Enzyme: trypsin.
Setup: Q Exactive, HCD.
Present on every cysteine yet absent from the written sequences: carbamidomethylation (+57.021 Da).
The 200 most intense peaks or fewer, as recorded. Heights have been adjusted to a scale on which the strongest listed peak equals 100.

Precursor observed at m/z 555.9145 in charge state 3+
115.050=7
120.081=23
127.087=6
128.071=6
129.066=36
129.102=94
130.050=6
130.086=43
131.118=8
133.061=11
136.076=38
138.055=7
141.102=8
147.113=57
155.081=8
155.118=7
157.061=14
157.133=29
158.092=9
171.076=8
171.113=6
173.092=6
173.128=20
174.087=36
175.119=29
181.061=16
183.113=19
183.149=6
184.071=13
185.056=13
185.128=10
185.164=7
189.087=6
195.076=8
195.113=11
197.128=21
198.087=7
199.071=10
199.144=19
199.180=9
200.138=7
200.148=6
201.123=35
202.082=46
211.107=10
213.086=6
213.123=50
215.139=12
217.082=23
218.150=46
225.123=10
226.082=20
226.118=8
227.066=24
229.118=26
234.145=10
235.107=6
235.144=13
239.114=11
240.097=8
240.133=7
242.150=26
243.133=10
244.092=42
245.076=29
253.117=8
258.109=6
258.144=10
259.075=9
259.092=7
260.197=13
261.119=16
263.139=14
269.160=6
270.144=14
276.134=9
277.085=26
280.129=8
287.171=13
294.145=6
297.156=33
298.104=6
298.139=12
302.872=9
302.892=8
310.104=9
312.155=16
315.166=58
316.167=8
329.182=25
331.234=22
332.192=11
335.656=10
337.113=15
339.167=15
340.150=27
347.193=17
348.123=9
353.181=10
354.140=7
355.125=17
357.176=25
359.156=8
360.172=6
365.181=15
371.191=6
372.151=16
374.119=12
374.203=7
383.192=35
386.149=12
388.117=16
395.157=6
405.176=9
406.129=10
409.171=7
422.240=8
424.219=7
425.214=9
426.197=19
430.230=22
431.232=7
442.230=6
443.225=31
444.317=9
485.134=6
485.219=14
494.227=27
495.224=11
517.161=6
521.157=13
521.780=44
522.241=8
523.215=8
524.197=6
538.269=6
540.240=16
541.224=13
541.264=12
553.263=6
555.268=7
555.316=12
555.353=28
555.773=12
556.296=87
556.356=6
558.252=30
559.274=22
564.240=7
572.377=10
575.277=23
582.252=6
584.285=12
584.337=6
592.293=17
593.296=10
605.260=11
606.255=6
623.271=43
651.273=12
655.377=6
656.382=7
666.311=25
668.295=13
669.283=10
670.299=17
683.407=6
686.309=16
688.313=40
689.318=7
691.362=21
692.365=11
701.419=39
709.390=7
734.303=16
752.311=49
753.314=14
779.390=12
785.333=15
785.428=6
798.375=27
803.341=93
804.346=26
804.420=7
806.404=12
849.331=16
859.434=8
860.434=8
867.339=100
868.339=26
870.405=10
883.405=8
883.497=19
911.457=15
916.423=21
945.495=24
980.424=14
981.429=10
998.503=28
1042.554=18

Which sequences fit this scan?
* NSLQDQLDEEM[+15.9949]EAK: very high, 99%

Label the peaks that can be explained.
{"129.102": "y1-H2O", "130.086": "y1-NH3", "147.113": "y1", "174.087": "a2", "184.071": "b2-H2O", "185.056": "b2-NH3", "200.138": "y2-H2O", "201.123": "y2-NH3", "202.082": "b2", "218.150": "y2", "287.171": "a3", "297.156": "b3-H2O", "298.139": "b3-NH3", "315.166": "b3", "316.167": "b3 13C", "329.182": "y3-H2O", "347.193": "y3", "348.123": "int M[+15.9949]EA", "357.176": "int LQD", "372.151": "int QDQ", "374.119": "int DEE", "388.117": "int EEM[+15.9949]-H2O", "406.129": "int EEM[+15.9949]", "425.214": "b4-H2O", "426.197": "b4-NH3", "430.230": "y4-CH4SO", "431.232": "y4-CH4SO 13C", "443.225": "b4", "494.227": "y4", "521.157": "int DEEM[+15.9949]", "540.240": "b5-H2O", "541.224": "b5-NH3", "558.252": "b5", "559.274": "y5-CH4SO", "605.260": "y5-H2O", "623.271": "y5", "668.295": "b6-H2O", "669.283": "b6-NH3", "686.309": "b6", "688.313": "y6-CH4SO", "689.318": "y6-CH4SO 13C", "734.303": "y6-H2O", "752.311": "y6", "753.314": "y6 13C", "803.341": "y7-CH4SO", "804.346": "y7-CH4SO 13C", "849.331": "y7-H2O", "867.339": "y7", "868.339": "y7 13C", "916.423": "y8-CH4SO", "980.424": "y8", "981.429": "y8 13C"}

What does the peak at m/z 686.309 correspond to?
The annotation at m/z 686.309 is b6, which stands for the first 6 residues (NSLQDQ), charge 1+.

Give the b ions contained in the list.
b2, b3, b4, b5 and b6.

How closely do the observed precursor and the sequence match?
The theoretical m/z is 555.9139, which gives an error of +1.0 ppm.